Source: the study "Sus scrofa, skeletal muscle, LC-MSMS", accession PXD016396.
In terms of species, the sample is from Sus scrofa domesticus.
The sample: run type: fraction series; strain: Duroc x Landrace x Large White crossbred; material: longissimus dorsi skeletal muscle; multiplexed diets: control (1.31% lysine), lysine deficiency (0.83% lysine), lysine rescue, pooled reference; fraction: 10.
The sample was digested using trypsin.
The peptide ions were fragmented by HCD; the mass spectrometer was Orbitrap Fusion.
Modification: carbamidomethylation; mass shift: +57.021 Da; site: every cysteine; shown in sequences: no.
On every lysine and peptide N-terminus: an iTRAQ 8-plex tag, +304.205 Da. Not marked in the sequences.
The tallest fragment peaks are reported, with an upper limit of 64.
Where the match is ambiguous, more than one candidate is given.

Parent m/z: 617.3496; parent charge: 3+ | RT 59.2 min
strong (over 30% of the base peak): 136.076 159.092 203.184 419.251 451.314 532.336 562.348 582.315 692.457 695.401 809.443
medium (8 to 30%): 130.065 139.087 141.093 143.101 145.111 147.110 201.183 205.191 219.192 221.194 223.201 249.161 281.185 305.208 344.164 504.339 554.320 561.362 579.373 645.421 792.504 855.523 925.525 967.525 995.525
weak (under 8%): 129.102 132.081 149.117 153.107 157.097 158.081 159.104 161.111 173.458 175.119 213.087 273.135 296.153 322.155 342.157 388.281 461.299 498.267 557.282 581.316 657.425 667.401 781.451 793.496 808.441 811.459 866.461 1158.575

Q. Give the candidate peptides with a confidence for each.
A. NYLNWYLQK
Match confidence: confident

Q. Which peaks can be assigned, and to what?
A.
immonium Y 136.076
immonium W 159.092
b1 419.251
y1 451.314
a2 554.320
y2-H2O 561.362
y2-NH3 562.348
y2 579.373
b2 582.315
a3 667.401
y3 692.457
b3 695.401
a4 781.451
b4 809.443
y4 855.523
parent++ 925.525
a5 967.525
b5 995.525
b6 1158.575

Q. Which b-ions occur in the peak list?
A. b1, b2, b3, b4, b5 and b6.